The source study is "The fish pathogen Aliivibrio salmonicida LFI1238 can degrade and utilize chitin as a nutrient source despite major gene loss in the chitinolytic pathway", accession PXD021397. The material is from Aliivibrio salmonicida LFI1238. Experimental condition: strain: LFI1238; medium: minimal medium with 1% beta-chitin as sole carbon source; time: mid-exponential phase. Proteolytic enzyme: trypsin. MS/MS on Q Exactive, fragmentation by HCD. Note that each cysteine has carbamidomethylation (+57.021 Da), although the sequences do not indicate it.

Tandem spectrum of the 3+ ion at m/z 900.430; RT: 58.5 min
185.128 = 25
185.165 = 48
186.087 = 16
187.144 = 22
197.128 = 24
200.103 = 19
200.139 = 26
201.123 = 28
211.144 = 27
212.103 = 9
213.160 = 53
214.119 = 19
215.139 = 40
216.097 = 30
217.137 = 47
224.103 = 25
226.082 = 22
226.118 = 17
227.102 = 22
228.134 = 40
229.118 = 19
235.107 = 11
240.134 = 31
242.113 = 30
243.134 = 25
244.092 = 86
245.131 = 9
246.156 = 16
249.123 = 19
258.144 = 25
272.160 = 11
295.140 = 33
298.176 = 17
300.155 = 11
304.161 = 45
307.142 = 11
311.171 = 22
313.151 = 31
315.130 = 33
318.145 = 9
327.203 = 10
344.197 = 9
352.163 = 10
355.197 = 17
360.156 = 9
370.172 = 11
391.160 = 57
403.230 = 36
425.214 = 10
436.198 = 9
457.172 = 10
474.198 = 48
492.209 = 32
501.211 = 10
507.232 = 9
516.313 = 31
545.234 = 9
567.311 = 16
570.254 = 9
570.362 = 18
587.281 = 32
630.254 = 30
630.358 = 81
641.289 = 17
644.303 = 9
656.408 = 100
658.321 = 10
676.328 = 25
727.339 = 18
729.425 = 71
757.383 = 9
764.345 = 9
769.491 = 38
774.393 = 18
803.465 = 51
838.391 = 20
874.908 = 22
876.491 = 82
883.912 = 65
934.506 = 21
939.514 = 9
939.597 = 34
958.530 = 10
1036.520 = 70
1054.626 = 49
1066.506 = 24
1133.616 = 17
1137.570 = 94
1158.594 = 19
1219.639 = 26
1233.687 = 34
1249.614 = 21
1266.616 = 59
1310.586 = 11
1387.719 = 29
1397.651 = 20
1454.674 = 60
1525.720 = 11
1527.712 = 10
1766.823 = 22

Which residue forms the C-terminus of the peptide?
R = arginine.

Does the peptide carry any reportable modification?
No, none.

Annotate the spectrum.
304.161 y2, 403.230 y3, 516.313 y4, 630.358 y5, 729.425 y6, 876.491 y7, 1036.520 y8, 1137.570 y9, 1266.616 y10, 1397.651 y11, 1454.674 y12, 1525.720 y13, 1766.823 y16, 883.912 y16 2+, 244.092 b2, 391.160 b3, 492.209 b4, 676.328 b6, 874.908 y16-H2O 2+, 226.082 b2-H2O, 474.198 b4-H2O, 587.281 b5-H2O, 658.321 b6-H2O, 757.383 b7-H2O, 216.097 a2, 185.128 int IA, 185.165 int LV-CO, 187.144 int TI-CO, 197.128 int TI-H2O, 200.139 int NL-CO, 201.123 int VE-CO, 213.160 int LV, 214.119 int VN, 215.139 int TI, 224.103 int PGS-H2O, 226.118 int APG, 228.134 int NL, 229.118 int VE, 240.134 int AVS-H2O, 242.113 int PGS, 249.123 int FT, 258.144 int AVS, 313.151 int SAPG, 327.203 int VNL, 355.197 int VSAP, 370.172 int PGSAG, 501.211 int PGSAGM

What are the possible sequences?
1) NEFTIAVSAPGSAGMETCFVNLVER (99%)

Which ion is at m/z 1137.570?
Ion y9 is the peak at m/z 1137.570: the last 9 residues (TCFVNLVER), charge 1+.

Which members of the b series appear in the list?
b2, b3, b4 and b6.

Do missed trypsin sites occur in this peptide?
No missed cleavages.

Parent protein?
Aminotransferase class-V (VSAL_I0445, B6ELR7), residues 58 to 82.